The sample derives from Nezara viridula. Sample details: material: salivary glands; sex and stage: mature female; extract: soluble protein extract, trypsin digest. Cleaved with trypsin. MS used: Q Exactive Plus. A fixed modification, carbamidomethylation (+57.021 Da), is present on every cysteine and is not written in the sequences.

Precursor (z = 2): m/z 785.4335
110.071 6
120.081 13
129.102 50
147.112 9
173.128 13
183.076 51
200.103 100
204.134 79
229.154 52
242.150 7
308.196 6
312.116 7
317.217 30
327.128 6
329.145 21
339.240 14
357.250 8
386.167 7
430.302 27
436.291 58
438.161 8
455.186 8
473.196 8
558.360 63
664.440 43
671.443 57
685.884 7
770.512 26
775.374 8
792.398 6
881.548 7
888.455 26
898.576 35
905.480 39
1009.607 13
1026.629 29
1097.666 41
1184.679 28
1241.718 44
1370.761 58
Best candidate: AQEGSAQQVIGALIGK (confident, 99%)
Mods: none
Formula: C67H116N20O23
Calculated mass: 1568.8522 Da
Precursor mass error: +0.1 ppm
Intensity explained: 70%
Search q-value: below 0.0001
Taxon: Nezara viridula
Precursor neutral mass: 1568.852 Da
Order not shown by the fragments: A1-Q2, G11-A12
Annotation: 129.102 (y1-H2O), 147.112 (y1), 183.076 (b2-NH3), 200.103 (b2), 204.134 (y2), 242.150 (int. IGA), 312.116 (b3-NH3), 317.217 (y3), 329.145 (b3), 386.167 (b4), 430.302 (y4), 455.186 (b5-H2O), 473.196 (b5), 558.360 (y6), 671.443 (y7), 685.884 (y14^2), 770.512 (y8), 881.548 (y9-NH3), 898.576 (y9), 1009.607 (y10-NH3), 1026.629 (y10), 1097.666 (y11), 1241.718 (y13), 1370.761 (y14)